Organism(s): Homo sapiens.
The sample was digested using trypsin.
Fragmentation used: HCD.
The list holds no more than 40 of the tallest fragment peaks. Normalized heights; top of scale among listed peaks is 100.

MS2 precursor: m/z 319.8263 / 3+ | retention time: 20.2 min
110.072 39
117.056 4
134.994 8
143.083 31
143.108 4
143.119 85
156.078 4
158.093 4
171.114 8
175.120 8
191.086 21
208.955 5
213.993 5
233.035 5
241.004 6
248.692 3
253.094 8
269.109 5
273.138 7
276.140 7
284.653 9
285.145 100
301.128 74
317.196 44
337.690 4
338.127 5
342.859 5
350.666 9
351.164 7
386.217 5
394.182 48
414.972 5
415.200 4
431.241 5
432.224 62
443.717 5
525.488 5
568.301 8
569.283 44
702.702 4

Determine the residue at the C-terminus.
Arginine, R.

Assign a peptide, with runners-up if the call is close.
AVSMHN[Deamidated]AAR
ID confidence: 0.99

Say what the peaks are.
immonium H (110.072); internal AA (143.083); a2 (143.119); y1-NH3 (158.093); b2 (171.114); y1 (175.120); internal HN[Deamidated] (253.094); internal MH (269.109); y5(2+) (285.145); y3 (317.196); y6(2+) (350.666); y7(2+) (394.182); y4-NH3 (415.200); y4 (432.224); y8(2+) (443.717); y5 (569.283)

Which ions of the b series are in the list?
b2.

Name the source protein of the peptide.
SH3 domain-binding protein 5-like (SH3BP5L, Q7L8J4), residues 140 to 148.